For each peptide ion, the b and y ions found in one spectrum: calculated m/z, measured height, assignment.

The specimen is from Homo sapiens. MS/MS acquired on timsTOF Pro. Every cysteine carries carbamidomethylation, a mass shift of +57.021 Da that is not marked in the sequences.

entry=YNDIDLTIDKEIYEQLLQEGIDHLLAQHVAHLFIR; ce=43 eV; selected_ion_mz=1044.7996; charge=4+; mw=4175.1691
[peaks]
393.140:0.40 "b3"
621.251:0.77 "b5"
717.362:0.97 "b12²⁺"
756.452:0.37 "y6"
777.954:0.71 "y13²⁺"
835.383:0.29 "b7"
855.520:0.43 "y7"
863.415:0.45 "b14²⁺"
920.521:0.93 "y16²⁺"
927.444:0.48 "b15²⁺"
985.042:0.50 "y17²⁺"
992.579:0.19 "y8"
1040.528:0.06 "b17²⁺"
1049.071:0.67 "y18²⁺"
1105.613:1.00 "y19²⁺"
1191.675:0.34 "y10"
1417.843:0.42 "y12"
1433.716:0.14 "b12"

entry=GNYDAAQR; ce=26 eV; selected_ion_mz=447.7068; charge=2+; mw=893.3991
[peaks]
303.178:0.81 "y2"
374.215:0.92 "y3"
445.252:0.94 "y4"
560.279:0.83 "y5"
723.342:1.00 "y6"
837.385:0.81 "y7"

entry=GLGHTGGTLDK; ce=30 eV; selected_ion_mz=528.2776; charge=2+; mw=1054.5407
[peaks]
262.140:1.00 "y2"
365.193:0.49 "b4"
375.224:0.32 "y3"
466.241:0.60 "b5"
476.271:0.57 "y4"
523.262:0.49 "b6"
533.293:0.45 "y5"
580.284:0.83 "b7"
590.314:0.62 "y6"
681.331:0.68 "b8"
691.362:0.88 "y7"
828.421:0.88 "y8"
885.442:0.68 "y9"
909.442:0.84 "b10"

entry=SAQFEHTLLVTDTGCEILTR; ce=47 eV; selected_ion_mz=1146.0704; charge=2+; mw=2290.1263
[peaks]
563.246:0.63 "b5"
700.305:0.56 "b6"
801.353:0.63 "b7"
848.429:0.78 "y7"
949.477:0.20 "y8"
1027.521:0.52 "b9"
1064.504:0.59 "y9"
1126.589:1.00 "b10"
1165.552:0.55 "y10"
1264.620:0.49 "y11"

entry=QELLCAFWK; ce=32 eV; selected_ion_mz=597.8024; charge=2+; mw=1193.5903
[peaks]
333.192:0.68 "y2"
480.261:1.00 "y3"
551.298:0.37 "y4"
711.328:0.28 "y5"
824.412:0.33 "y6"
937.496:0.50 "y7"

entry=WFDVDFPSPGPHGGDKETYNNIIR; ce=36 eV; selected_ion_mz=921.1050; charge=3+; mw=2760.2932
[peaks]
449.182:0.73 "b3"
663.277:0.82 "b5"
810.346:0.51 "b6"
884.442:0.62 "y16²⁺"
893.484:0.42 "y7"
907.398:0.59 "b7"
976.485:1.00 "y18²⁺"
994.430:0.27 "b8"
1050.019:0.99 "y19²⁺"
1107.532:0.78 "y20²⁺"
1150.621:0.61 "y9"
1214.580:0.60 "y22²⁺"

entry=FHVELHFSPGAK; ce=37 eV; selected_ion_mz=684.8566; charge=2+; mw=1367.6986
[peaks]
218.150:0.55 "y2"
285.135:1.00 "b2"
372.224:0.36 "y4"
384.203:0.57 "b3"
459.256:0.33 "y5"
513.246:0.50 "b4"
606.325:0.43 "y6"
626.330:0.33 "b5"
743.383:0.38 "y7"
763.389:0.40 "b6"
856.468:0.37 "y8"
910.457:0.36 "b7"
985.510:0.29 "y9"
997.489:0.26 "b8"
1084.579:0.36 "y10"

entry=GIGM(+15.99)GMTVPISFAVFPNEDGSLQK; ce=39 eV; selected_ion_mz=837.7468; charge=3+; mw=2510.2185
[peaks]
388.255:1.00 "y3"
494.241:0.54 "y9²⁺"
532.309:0.66 "y5"
567.775:0.41 "y10²⁺"
726.362:0.21 "y13²⁺"
763.348:0.39 "b8"
860.400:0.13 "b9"
874.946:0.45 "y16²⁺"
890.421:0.46 "y8"
973.485:0.44 "b10"
987.474:0.36 "y9"
1060.517:0.06 "b11"
1134.543:0.14 "y10"
1278.622:0.21 "b13"

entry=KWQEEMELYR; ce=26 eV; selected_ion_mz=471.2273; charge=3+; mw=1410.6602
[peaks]
338.182:0.36 "y2"
443.240:0.56 "b3"
451.266:0.36 "y3"
481.208:0.62 "b7²⁺"
572.283:0.49 "b4"
580.309:1.00 "y4"
701.325:0.35 "b5"
711.349:0.70 "y5"
832.366:0.49 "b6"
840.392:0.25 "y6"
961.408:0.27 "b7"

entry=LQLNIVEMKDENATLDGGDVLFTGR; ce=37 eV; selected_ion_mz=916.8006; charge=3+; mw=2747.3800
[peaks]
242.150:0.43 "b2"
355.234:0.39 "b3"
480.257:0.39 "y4"
582.361:0.24 "b5"
593.341:0.41 "y5"
625.822:1.00 "y12²⁺"
661.341:0.25 "y13²⁺"
681.429:0.29 "b6"
749.882:0.33 "b13²⁺"
800.406:0.36 "b14²⁺"
807.436:0.28 "y7"
864.457:0.37 "y8"
904.445:0.40 "y17²⁺"
914.461:0.35 "b16²⁺"
921.479:0.38 "y9"
1034.486:0.36 "y19²⁺"
1036.506:0.62 "y10"
1084.020:0.36 "y20²⁺"
1135.073:0.29 "b21²⁺"
1149.590:0.17 "y11"
1254.126:0.48 "y23²⁺"
1427.720:0.15 "b12"

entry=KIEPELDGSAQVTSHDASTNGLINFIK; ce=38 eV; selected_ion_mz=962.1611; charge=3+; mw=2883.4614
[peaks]
371.229:0.31 "b3"
407.265:0.31 "y3"
521.308:0.35 "y4"
597.324:0.43 "b5"
634.330:0.10 "b12²⁺"
710.408:0.22 "b6"
715.375:0.39 "y13²⁺"
747.476:0.19 "y6"
758.891:0.31 "y14²⁺"
796.899:0.31 "b15²⁺"
804.498:0.31 "y7"
809.415:0.07 "y15²⁺"
825.435:0.37 "b7"
854.413:0.34 "b16²⁺"
858.949:0.34 "y16²⁺"
882.457:0.17 "b8"
889.931:0.27 "b17²⁺"
918.541:0.24 "y8"
969.489:0.54 "b9"
983.971:0.27 "b19²⁺"
1019.588:0.40 "y9"
1030.524:0.50 "y20²⁺"
1040.526:0.24 "b10"
1069.503:0.46 "b21²⁺"
1106.620:0.24 "y10"
1126.046:0.42 "b22²⁺"
1144.579:0.36 "y22²⁺"
1168.584:0.05 "b11"
1177.658:0.25 "y11"
1182.588:0.32 "b23²⁺"
1239.609:0.50 "b24²⁺"
1257.627:1.00 "y24²⁺"
1267.653:0.04 "b12"
1292.684:0.27 "y12"
1313.143:0.35 "b25²⁺"
1322.148:0.29 "y25²⁺"
1516.775:0.30 "y14"

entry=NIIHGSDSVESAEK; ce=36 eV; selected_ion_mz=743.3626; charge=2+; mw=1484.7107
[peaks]
228.134:0.37 "b2"
276.155:0.34 "y2"
341.218:0.23 "b3"
347.193:0.11 "y3"
434.225:0.43 "y4"
478.277:0.47 "b4"
535.299:0.20 "b5"
563.267:0.36 "y5"
622.331:0.23 "b6"
662.336:0.16 "y6"
737.358:0.14 "b7"
749.368:0.29 "y7"
824.390:0.19 "b8"
864.395:0.02 "y8"
923.458:0.17 "b9"
951.427:0.34 "y9"
1008.448:1.00 "y10"
1052.501:0.19 "b10"
1139.533:0.11 "b11"
1145.507:0.67 "y11"
1210.570:0.12 "b12"
1258.591:0.12 "y12"
1339.612:0.18 "b13"

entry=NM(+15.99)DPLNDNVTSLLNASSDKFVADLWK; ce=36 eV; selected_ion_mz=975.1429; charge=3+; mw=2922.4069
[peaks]
377.113:1.00 "b3"
474.165:0.89 "b4"
587.249:0.46 "b5"
878.477:0.82 "y7"
997.533:0.66 "y18²⁺"
1274.158:0.28 "y23²⁺"
1330.594:0.20 "b12"
1331.672:0.69 "y24²⁺"

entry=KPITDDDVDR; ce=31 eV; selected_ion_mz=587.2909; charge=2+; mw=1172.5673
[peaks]
619.268:0.73 "y5"
734.295:0.54 "y6"
835.343:0.55 "y7"
948.427:0.08 "y8"
1045.480:1.00 "y9"